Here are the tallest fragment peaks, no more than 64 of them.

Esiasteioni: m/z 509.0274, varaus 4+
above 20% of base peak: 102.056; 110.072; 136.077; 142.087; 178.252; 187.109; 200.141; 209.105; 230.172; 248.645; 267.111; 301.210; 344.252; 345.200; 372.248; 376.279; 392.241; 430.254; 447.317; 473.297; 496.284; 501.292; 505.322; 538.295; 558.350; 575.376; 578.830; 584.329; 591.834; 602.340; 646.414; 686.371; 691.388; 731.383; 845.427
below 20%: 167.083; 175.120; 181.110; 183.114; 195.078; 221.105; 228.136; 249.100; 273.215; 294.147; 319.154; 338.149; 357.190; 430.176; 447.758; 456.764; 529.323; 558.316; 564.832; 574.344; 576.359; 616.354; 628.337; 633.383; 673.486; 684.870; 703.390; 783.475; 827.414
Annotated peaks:
mz,ion
102.056,imm E
110.072,imm H
136.077,imm Y
181.110,internal HA-CO
200.141,internal NL-CO
209.105,internal HA
228.136,internal NL
230.172,intact tag
249.100,internal EH-H2O
267.111,internal EH
273.215,a1
301.210,b1
338.149,internal EHA
344.252,a2
372.248,b2
376.279,y1
392.241,y5^2+
430.176,internal YEH
447.317,y2
447.758,y6-H2O^2+
456.764,y6^2+
473.297,a3
501.292,b3
538.295,y7^2+
558.350,y3-NH3
574.344,a4
575.376,y3
584.329,b4-H2O
602.340,b4
646.414,y4
703.390,a5
731.383,b5
783.475,y5
827.414,b6-H2O
845.427,b6
Proposed peptide: (tmt)-AAETENLYEHAQAK(tmt) (0.99)
PTMs: a TMT 6/10/11-plex tag on the N-terminus and a TMT 6/10/11-plex tag on K14
Theoretical neutral mass: 2032.0631 Da
Backbone bonds with an ion: 13 of 13
Protein's organism: Desulfitobacterium hafniense
Observed mass: 2032.080 Da
Specificity: one end was not made by the enzyme
Residues the ladder does not order: none

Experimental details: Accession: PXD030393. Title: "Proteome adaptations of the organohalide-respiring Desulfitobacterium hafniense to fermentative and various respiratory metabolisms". Sample: Desulfitobacterium hafniense DCB-2. The sample: strain: DCB-2; material: cells; extract: OFF-Gel peptide fraction; fraction: 03. Protein cleavage by trypsin. Setup: Orbitrap Fusion Lumos, HCD.